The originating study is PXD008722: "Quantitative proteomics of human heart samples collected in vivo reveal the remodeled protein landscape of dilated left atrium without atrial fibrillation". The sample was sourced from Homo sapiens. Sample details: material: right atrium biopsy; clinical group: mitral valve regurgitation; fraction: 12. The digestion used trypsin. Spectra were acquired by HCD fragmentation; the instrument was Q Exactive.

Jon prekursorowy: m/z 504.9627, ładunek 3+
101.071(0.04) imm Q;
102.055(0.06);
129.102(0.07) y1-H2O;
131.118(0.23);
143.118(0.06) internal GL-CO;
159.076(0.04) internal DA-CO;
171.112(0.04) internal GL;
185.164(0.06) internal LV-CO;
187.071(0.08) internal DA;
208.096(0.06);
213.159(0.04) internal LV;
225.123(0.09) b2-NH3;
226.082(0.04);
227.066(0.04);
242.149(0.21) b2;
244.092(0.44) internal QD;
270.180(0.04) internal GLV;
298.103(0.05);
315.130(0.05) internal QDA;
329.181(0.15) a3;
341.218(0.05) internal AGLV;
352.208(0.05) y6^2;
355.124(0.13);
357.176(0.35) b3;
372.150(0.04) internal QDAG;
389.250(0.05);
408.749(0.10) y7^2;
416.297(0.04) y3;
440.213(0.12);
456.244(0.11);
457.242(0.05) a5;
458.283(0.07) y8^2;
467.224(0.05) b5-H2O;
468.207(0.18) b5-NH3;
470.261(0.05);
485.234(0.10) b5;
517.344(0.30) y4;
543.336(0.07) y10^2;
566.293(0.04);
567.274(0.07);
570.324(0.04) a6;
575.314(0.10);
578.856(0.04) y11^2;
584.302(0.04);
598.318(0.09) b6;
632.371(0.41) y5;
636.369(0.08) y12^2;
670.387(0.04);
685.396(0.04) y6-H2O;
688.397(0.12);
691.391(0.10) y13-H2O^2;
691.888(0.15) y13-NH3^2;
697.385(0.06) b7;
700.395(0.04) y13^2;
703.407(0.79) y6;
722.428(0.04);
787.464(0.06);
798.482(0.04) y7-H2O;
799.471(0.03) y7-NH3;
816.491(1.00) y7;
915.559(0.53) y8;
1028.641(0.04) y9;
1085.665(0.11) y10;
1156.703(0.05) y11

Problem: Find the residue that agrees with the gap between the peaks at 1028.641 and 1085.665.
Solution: The gap amounts to 57.024; the matching residue is glycine (G) at residue mass 57.021.

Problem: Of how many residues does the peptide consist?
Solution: Residues: 14.

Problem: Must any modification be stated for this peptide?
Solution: No reportable modification.

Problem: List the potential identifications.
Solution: IQDAGLVLADTLRK
Match probability: 0.99

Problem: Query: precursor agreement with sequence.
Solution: The calculated m/z equals 504.9630; accordingly, the error equals -0.6 ppm.

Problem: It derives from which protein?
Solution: Hydroxyacid-oxoacid transhydrogenase, mitochondrial (ADHFE1, Q8IWW8), residues 396 to 409.

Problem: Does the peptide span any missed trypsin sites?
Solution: 1 missed, following R13.